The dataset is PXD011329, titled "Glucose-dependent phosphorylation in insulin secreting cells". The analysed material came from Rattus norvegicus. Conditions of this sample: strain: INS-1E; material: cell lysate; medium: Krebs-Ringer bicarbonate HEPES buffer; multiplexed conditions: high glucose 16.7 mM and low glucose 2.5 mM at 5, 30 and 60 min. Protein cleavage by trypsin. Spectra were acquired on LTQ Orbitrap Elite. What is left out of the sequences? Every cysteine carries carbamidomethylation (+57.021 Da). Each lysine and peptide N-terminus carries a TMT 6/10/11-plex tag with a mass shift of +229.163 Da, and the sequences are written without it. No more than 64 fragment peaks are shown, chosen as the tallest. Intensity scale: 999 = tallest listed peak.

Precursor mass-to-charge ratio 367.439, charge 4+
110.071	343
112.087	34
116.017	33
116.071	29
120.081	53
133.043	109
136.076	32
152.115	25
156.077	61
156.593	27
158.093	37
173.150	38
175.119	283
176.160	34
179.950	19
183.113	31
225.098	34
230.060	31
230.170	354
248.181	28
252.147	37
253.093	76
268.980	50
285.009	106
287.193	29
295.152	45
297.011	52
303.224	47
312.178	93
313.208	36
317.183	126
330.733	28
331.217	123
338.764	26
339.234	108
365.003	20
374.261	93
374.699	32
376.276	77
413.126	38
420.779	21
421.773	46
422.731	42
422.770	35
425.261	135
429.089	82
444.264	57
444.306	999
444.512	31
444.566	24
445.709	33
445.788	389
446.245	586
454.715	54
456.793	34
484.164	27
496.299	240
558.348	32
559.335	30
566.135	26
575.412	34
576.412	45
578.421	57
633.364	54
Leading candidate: TDLCDHALHR
P(correct): 99%
Chemical formula: C58[13C]4H100N19[15N]O19S
Bonds covered: 9 of 9
Organism: Rattus norvegicus
Precursor neutral mass: 1465.727 Da
Order not fixed by the main ion series: none
Peaks accounted for: b2 (446.245); intact tag (230.170); Imm-H (110.071); y1 (175.119); y4 (496.299); y3 (425.261); y5++ (317.183); b1 (331.217); Imm-C(cam) (133.043); y2 (312.178); y7++ (454.715); y5 (633.364); a1 (303.224); y2-NH3 (295.152); CDH internal (413.126); y1-NH3 (158.093); Imm-R-NH3 (112.087); y7-H2O++ (445.709); y6++ (374.699); b3 (559.335); y2++ (156.593); CDHA internal (484.164)